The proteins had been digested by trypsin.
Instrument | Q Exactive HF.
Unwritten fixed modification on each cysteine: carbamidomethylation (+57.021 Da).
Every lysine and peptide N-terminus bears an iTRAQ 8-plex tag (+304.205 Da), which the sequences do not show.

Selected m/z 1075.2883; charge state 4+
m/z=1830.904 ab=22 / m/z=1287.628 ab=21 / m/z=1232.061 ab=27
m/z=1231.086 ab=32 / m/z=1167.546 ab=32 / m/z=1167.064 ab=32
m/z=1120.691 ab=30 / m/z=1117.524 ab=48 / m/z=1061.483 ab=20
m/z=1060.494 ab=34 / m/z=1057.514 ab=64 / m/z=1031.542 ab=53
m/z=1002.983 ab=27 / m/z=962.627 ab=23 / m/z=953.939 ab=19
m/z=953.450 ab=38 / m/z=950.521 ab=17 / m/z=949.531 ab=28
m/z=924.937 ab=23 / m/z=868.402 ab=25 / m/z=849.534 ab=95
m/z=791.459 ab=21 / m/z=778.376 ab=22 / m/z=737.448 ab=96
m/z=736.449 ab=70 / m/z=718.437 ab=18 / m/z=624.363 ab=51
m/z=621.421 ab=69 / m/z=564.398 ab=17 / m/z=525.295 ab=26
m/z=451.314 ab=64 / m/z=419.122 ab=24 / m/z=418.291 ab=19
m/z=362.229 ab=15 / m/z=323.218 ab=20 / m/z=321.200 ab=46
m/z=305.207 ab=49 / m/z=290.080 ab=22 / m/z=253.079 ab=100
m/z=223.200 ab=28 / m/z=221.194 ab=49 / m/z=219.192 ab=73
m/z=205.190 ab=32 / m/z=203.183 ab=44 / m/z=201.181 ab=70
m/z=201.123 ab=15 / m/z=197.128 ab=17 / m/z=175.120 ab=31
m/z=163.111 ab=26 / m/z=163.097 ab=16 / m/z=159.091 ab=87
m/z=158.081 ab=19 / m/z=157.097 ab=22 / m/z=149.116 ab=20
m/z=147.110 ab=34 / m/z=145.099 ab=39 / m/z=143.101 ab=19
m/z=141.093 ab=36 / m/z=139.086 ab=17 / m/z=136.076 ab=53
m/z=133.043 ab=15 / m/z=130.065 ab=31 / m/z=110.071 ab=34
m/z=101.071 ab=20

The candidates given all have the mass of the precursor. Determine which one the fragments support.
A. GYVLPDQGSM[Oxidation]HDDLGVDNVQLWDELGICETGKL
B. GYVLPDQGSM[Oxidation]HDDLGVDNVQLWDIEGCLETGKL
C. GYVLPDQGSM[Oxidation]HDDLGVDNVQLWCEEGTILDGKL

C, which is GYVLPDQGSM[Oxidation]HDDLGVDNVQLWCEEGTILDGKL. Match counts for b and y ions: 16 for A, 16 for B and 20 for C.

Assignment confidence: fairly high, 95%
Alternatives: GYVLPDQGSMH[Oxidation]DDLGVDNVQLWCEEGTILDGKL (very low, 5%)
Identified fragments for the first candidate: imm Q (101.071), imm H (110.071), imm C(cam) (133.043), imm Y (136.076), int. GV (157.097), imm W (159.091), int. CE (290.080), b1 (362.229), int. CEE (419.122), b2 (525.295), y2 (564.398), y3 (621.421), b3 (624.363), y4-H2O (718.437), y4 (736.449), b4 (737.448), y5 (849.534), b13^2 (868.402), b14^2 (924.937), b6 (949.531), b15^2 (953.450), y6 (962.627), b16^2 (1002.983), b17^2 (1060.494), b18^2 (1117.524), y8 (1120.691), b19^2 (1167.064), b20^2 (1231.086), b21^2 (1287.628)